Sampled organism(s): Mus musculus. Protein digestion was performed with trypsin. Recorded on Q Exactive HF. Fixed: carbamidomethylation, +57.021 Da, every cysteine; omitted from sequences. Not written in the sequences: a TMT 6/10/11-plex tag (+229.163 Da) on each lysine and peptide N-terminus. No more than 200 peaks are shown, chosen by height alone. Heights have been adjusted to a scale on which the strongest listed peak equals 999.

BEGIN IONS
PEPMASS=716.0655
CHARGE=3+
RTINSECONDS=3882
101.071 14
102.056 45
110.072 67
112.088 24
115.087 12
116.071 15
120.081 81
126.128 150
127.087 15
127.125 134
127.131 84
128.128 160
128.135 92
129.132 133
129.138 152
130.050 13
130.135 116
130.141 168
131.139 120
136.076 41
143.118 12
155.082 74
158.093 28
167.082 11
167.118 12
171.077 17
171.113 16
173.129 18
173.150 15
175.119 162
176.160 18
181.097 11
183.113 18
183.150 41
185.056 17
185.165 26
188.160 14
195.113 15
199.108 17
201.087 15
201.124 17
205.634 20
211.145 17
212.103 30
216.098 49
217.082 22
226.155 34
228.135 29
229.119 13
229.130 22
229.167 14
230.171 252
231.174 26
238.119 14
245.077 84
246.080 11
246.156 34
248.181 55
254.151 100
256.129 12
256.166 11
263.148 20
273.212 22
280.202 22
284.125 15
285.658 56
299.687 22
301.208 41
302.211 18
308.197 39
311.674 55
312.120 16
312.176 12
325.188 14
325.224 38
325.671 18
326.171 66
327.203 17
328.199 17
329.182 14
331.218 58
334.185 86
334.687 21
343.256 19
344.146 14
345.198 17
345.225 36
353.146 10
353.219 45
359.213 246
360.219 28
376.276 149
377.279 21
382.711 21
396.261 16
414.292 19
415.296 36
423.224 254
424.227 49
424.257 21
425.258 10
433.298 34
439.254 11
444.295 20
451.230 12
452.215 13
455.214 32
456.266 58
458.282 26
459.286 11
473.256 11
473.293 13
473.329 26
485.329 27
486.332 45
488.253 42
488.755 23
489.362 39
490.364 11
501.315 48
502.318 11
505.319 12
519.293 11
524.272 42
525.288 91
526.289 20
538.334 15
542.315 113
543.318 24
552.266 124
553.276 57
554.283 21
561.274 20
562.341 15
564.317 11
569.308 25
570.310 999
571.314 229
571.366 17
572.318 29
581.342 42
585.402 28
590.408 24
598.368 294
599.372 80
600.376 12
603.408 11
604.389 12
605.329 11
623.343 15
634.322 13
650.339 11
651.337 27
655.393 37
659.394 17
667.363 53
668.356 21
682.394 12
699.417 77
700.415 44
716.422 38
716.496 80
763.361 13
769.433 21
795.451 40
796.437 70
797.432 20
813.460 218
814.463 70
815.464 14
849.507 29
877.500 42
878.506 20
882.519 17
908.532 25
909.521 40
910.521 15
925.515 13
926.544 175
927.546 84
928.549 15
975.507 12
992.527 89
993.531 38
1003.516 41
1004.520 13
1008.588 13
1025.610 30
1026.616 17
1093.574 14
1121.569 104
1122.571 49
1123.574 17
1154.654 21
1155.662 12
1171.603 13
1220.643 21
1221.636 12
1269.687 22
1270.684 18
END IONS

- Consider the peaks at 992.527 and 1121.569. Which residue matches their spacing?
  The spacing comes out at 129.042. That corresponds to glutamate (E), residue mass 129.043.

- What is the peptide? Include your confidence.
  EPNPPIDEVINTPGVVAR [99%]

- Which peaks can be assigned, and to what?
  imm E (102.056), imm R-NH3 (112.088), tag reporter (126.128), int PG-CO (127.087), tag reporter (127.125), tag reporter (127.131), tag reporter (128.128), tag reporter (128.135), tag reporter (129.132), tag reporter (129.138), tag reporter (130.135), tag reporter (130.141), tag reporter (131.139), int VA-CO (143.118), int PG (155.082), y1-NH3 (158.093), int PP-CO (167.118), int VA (171.113), y1 (175.119), int TP-H2O (181.097), int PI-CO (183.150), int PP (195.113), int TP (199.108), int ID-CO (201.124), int PI (211.145), int PN (212.103), int NT (216.098), int DE-CO (217.082), int IN (228.135), int ID (229.119), y2-NH3 (229.130), whole tag (230.171), whole tag isotope (231.174), int TPG-H2O (238.119), int DE (245.077), int DE isotope (246.080), y2 (246.156), int PGV (254.151), int TPG (256.129), int GVV (256.166), y6 2+ (299.687), int PPI (308.197), int PID (326.171), int VIN (327.203), y3-NH3 (328.199), int INT (329.182), a1 (331.218), int DEV (344.146), y3 (345.225), int PGVV (353.219), b1 (359.213), b1 isotope (360.219), int PPID (423.224), int PPID isotope (424.227), int PGVVA (424.257), int PGVVA isotope (425.258), y4 (444.295), int PIDE (455.214), b2 (456.266), y5 (501.315), y5 isotope (502.318), int PNPPI (519.293), a3 (542.315), a3 isotope (543.318), int PPIDE (552.266), int PIDEV (554.283), b3 (570.310), b3 isotope (571.314), b3 2nd isotope (572.318), y6-NH3 (581.342), y6 (598.368), y6 isotope (599.372), y6 2nd isotope (600.376), int PNPPID (634.322), b4-NH3 (650.339), int PPIDEV (651.337), b4 (667.363), y7-NH3 (682.394), y7 (699.417), y7 isotope (700.415), y8-H2O (795.451), y8-NH3 (796.437), y8 (813.460), y8 isotope (814.463), y8 2nd isotope (815.464), a6 (849.507), b6 (877.500), b6 isotope (878.506), y9-H2O (908.532), y9-NH3 (909.521), y9-NH3 isotope (910.521), y9 (926.544), y9 isotope (927.546), y9 2nd isotope (928.549), b7-NH3 (975.507), b7 (992.527), b7 isotope (993.531), y10-NH3 (1008.588), y10 (1025.610), y10 isotope (1026.616), a8 (1093.574), b8 (1121.569), b8 isotope (1122.571), b8 2nd isotope (1123.574), y11 (1154.654), y11 isotope (1155.662), b9 (1220.643), b9 isotope (1221.636), y12 (1269.687), y12 isotope (1270.684)

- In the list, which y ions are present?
  y1, y2, y3, y4, y5, y6, y7, y8, y9, y10, y11 and y12.